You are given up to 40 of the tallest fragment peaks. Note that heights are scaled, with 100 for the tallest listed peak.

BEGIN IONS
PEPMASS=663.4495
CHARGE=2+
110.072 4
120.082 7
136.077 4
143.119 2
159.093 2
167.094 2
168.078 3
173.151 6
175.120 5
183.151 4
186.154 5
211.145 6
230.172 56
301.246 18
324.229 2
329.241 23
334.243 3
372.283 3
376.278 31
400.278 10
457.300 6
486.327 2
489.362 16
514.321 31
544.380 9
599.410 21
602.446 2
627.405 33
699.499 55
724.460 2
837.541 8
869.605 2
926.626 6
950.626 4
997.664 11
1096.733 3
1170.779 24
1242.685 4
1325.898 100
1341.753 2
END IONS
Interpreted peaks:
| m/z | ion |
|---|---|
| 376.278 | y1 |
| 489.362 | y2 |
| 602.446 | y3 |
| 699.499 | y4 |
| 869.605 | y6 |
| 926.626 | y7 |
| 997.664 | y8 |
| 329.241 | b1 |
| 400.278 | b2 |
| 457.300 | b3 |
| 514.321 | b4 |
| 627.405 | b5 |
| 724.460 | b6 |
| 837.541 | b7 |
| 950.626 | b8 |
| 301.246 | a1 |
| 372.283 | a2 |
| 486.327 | a4 |
| 599.410 | a5 |
| 1325.898 | prec |
| 183.151 | int. IP-CO |
| 211.145 | int. IP |
| 324.229 | int. IPI |
| 230.172 | whole tag |
Leading candidate: [TMT6plex]-VAGGIPIIK[TMT6plex], 99%
Chemical formula: C57[13C]8H114N12[15N]2O14 | Error: -0.3 ppm | Share of listed intensity explained: 84% | Backbone bonds with an ion: 8 of 8 | Organism: Cupriavidus necator | Measured neutral mass: 1324.884 Da | Cleavage: one end was not made by the enzyme

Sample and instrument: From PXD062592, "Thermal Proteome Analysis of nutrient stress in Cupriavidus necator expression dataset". Organism of origin: Cupriavidus necator H16. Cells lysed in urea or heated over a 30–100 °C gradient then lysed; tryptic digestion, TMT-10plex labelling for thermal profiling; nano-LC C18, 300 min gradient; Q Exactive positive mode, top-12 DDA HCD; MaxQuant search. Digestion of the proteins employed trypsin. Acquisition instrument: Q Exactive. Multiply charged fragments may be listed at their singly charged m/z, since the data were charge-deconvoluted.